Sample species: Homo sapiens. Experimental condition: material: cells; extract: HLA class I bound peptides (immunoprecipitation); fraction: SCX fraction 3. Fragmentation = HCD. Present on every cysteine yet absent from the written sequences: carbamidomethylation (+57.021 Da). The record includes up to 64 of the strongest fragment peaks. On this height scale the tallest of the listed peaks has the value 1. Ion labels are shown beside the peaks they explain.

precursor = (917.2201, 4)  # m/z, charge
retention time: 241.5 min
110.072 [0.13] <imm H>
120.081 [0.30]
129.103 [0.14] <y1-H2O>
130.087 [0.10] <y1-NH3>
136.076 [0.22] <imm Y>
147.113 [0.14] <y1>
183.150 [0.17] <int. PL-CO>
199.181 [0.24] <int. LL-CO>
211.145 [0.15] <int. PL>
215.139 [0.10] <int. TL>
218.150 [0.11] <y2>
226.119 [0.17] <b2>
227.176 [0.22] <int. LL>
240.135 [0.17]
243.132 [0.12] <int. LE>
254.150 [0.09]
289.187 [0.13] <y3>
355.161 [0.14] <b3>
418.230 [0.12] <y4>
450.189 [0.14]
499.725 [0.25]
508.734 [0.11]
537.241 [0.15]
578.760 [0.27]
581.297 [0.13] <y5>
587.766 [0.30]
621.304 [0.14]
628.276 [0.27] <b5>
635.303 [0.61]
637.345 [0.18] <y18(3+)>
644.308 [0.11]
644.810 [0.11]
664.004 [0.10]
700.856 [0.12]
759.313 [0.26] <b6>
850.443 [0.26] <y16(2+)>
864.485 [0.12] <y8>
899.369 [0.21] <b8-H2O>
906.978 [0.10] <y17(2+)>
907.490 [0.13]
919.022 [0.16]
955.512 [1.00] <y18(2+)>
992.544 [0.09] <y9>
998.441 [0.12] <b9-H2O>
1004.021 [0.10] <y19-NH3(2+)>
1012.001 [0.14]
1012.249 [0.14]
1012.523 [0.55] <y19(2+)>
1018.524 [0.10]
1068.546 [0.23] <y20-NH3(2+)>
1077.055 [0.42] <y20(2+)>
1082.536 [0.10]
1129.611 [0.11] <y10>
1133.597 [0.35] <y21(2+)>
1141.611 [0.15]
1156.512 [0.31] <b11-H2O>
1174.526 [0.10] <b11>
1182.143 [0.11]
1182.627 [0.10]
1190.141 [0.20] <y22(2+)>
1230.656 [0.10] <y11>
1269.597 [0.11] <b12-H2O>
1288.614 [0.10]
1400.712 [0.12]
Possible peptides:
  PQECLMGTVGTLLLENPLGQNGLTHQGLLYEAAK (0.99)
Chemical formula: C160H261N43O51S2; Calculated mass: 3664.8593 Da; Explained intensity: 64%; From protein: Isoleucine--tRNA ligase, cytoplasmic (IARS1, P41252); Protein's organism: Homo sapiens; Observed mass: 3664.851 Da